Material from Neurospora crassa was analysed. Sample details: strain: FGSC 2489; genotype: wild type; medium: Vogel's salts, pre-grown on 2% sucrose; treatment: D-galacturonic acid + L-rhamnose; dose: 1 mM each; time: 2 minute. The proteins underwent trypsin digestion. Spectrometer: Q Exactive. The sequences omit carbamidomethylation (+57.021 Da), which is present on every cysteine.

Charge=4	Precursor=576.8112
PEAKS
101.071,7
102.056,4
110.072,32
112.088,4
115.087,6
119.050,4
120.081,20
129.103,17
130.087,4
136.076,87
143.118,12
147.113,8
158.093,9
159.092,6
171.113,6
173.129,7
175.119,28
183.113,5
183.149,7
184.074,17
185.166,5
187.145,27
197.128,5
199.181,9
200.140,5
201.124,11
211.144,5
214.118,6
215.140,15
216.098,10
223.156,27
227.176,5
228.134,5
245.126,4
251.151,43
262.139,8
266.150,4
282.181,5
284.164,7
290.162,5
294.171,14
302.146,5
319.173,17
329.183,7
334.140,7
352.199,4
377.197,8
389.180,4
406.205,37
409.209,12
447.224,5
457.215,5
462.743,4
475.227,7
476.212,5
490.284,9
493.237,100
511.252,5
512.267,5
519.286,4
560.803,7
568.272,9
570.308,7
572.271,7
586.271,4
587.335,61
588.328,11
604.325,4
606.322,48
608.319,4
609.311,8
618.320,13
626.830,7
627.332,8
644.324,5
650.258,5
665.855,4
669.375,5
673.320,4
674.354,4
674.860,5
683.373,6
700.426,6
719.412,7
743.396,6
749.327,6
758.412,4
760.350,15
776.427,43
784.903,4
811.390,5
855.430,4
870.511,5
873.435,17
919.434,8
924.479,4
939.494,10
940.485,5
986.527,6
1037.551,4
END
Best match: HLTSEKDLLTNLYGLLSSGSR
Estimated probability: 99%
Precursor error: +1.5 ppm; Explained intensity: 63%; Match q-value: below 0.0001; Source protein: E3 ubiquitin-protein ligase listerin (rkr-1, Q7S834); Protein's organism: Neurospora crassa; Order not fixed by the main ion series: H1-L2, S4-E5, K6-D7, T10-N11, G19-S20
Annotation:
- y5, 493.237
- imm(Y), 136.076
- y6, 606.322
- y8, 776.427
- b2, 251.151
- y4, 406.205
- imm(H), 110.072
- y1, 175.119
- a2, 223.156
- int(LT-CO), 187.145
- y3, 319.173
- int(LT), 215.140
- b11-NH3^2, 618.320
- int(GL-CO), 143.118
- int(LS), 201.124
- int(TN), 216.098
- y9, 939.494
- y1-NH3, 158.093
- int(LL-CO), 199.181
- b5, 568.272
- b11^2 M+1, 627.332
- y5-H2O, 475.227
- int(LS-CO), 173.129
- y7, 719.412
- int(LTN), 329.183
- b10-H2O^2, 560.803
- b11^2, 626.830
- int(GL), 171.113
- b12^2, 683.373
- int(LL), 227.176
- int(NL-CO), 200.140
- b12-NH3^2, 674.860
- b7, 811.390
- y3-NH3, 302.146
- y5-NH3, 476.212
- int(NL), 228.134
- int(LS-H2O), 183.113
- int(LT-H2O), 197.128
- b8^2, 462.743
- imm(R-NH3), 112.088
- b8, 924.479
- y8-H2O, 758.412
- y4-NH3, 389.180
- b9^2, 519.286
- y2-NH3, 245.126
- b14-NH3^2, 784.903
- imm(E), 102.056
- b3, 352.199